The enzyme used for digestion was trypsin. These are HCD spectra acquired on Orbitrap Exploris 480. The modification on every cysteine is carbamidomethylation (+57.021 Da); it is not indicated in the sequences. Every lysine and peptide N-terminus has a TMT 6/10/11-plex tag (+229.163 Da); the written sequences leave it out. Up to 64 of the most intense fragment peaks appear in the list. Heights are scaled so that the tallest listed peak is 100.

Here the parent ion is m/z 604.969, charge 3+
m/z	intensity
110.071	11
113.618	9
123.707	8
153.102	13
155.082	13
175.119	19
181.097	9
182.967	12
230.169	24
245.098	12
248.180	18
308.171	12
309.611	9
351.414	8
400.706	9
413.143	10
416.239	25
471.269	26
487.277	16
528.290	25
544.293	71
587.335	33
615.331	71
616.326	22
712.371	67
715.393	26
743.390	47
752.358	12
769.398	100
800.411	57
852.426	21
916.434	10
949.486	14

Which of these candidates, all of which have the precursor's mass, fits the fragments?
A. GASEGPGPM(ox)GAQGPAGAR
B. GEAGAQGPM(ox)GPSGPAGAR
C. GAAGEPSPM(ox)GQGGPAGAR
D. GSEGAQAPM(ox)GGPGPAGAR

Answer: B, GEAGAQGPM(ox)GPSGPAGAR. Matching b and y ions: 3 for A, 12 for B, 5 for C and 3 for D.

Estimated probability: 99%
Annotation: 155.082 = internal GP, 175.119 = y1, 230.169 = intact tag, 245.098 = internal PM(ox), 416.239 = b2, 471.269 = y5, 487.277 = b3, 528.290 = y6, 544.293 = b4, 587.335 = a5, 615.331 = b5, 712.371 = y8, 715.393 = a6, 743.390 = b6, 769.398 = y9, 800.411 = b7, 916.434 = y10, 949.486 = y11-CH4SO